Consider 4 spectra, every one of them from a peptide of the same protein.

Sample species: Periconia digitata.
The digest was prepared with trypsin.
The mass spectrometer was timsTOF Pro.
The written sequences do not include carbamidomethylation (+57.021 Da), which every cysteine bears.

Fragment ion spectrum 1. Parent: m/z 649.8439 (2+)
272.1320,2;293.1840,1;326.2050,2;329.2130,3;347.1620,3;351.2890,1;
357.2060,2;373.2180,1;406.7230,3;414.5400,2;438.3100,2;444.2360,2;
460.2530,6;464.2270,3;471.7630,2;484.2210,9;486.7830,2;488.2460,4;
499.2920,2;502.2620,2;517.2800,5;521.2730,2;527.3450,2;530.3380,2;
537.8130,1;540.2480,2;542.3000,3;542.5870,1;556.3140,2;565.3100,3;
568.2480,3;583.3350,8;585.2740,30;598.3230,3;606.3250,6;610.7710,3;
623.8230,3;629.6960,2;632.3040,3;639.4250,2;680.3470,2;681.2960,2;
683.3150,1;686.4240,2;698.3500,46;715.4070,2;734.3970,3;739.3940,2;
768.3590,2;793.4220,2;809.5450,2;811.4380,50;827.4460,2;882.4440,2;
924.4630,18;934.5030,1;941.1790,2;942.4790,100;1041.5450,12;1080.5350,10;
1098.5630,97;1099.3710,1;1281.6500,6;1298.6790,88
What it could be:
* SIGVMILTHGDR (prob. 99%)
Labelled peaks:
- 347.1620: y3
- 484.2210: y4
- 585.2740: y5
- 698.3500: y6
- 811.4380: y7
- 942.4790: y8
- 1041.5450: y9
- 521.2730: y9++
- 1098.5630: y10
- 606.3250: y11++
- 357.2060: b4
- 488.2460: b5
- 272.1320: y2-H2O
- 568.2480: y5-NH3
- 680.3470: y6-H2O
- 793.4220: y7-H2O
- 924.4630: y8-H2O
- 1080.5350: y10-H2O
- 583.3350: b6-H2O
- 934.5030: b9-H2O
- 329.2130: a4
- 460.2530: a5
- 1298.6790: precursor

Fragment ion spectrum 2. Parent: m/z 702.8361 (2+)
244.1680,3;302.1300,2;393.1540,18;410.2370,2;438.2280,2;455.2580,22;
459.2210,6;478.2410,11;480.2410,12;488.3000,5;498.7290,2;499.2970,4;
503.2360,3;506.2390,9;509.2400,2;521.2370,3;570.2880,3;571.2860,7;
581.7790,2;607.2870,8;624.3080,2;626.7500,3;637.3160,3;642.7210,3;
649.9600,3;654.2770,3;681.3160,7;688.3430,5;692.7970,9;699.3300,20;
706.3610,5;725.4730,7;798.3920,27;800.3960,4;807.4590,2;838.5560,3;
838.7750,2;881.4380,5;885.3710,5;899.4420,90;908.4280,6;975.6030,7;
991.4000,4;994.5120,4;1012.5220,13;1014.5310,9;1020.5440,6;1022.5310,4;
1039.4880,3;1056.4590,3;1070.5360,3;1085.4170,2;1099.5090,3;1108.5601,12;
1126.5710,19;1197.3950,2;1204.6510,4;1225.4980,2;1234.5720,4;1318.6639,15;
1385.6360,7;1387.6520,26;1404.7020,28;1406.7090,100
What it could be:
* MFNITVEDPNPK (prob. 99%)
Labelled peaks:
- 244.1680: y2
- 455.2580: y4
- 570.2880: y5
- 699.3300: y6
- 798.3920: y7
- 899.4420: y8
- 1012.5220: y9
- 1126.5710: y10
- 637.3160: y11++
- 393.1540: b3
- 506.2390: b4
- 607.2870: b5
- 706.3610: b6
- 438.2280: y4-NH3
- 681.3160: y6-H2O
- 881.4380: y8-H2O
- 994.5120: y9-H2O
- 1108.5601: y10-H2O
- 688.3430: b6-H2O

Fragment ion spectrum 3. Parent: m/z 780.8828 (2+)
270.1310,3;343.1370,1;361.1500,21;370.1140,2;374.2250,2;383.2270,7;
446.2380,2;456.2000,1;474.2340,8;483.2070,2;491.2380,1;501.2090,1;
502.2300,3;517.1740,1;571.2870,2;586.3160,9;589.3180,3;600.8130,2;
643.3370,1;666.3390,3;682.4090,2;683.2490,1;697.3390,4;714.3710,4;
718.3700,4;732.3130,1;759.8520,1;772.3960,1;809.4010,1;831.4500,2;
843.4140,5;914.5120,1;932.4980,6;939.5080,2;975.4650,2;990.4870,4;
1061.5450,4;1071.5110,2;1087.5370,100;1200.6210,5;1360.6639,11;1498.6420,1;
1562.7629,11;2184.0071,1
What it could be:
* SLCIPFEQPDGGIK (prob. 99%)
Labelled peaks:
- 586.3160: y6
- 714.3710: y7
- 843.4140: y8
- 990.4870: y9
- 1087.5370: y10
- 1200.6210: y11
- 600.8130: y11++
- 1360.6639: y12
- 361.1500: b3
- 474.2340: b4
- 571.2870: b5
- 975.4650: b8
- 697.3390: y7-NH3
- 343.1370: b3-H2O
- 446.2380: a4
- 502.2300: internal PFEQ

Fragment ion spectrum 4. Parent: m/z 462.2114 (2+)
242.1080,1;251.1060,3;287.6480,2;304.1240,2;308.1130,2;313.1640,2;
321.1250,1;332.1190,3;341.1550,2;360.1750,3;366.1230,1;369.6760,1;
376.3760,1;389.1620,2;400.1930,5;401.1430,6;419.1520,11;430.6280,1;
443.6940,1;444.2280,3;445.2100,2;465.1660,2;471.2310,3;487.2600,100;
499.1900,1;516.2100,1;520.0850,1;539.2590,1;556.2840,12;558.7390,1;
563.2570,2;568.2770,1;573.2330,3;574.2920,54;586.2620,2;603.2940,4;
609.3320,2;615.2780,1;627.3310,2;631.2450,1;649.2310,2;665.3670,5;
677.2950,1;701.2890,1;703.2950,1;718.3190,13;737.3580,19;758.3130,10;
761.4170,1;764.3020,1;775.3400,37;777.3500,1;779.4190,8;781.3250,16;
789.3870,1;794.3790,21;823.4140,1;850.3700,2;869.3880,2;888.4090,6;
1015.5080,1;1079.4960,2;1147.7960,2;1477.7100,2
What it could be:
* EGYSPGWK (prob. 99%)
Labelled peaks:
- 487.2600: y4
- 574.2920: y5
- 287.6480: y5++
- 737.3580: y6
- 794.3790: y7
- 556.2840: y5-H2O
- 360.1750: y6-H2O++
- 777.3500: y7-NH3
- 332.1190: b3-H2O
- 419.1520: b4-H2O
- 516.2100: b5-H2O
- 573.2330: b6-H2O
- 341.1550: internal PGW

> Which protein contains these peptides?
proline--tRNA ligase (PDIGIT_LOCUS1736, A0A9W4XHH2).

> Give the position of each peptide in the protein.
MFNITVEDPNPK (283-294), SIGVMILTHGDR (315-326), EGYSPGWK (383-390), SLCIPFEQPDGGIK (523-536).

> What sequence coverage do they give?
They cover 8% of the protein, 46 of its 560 residues.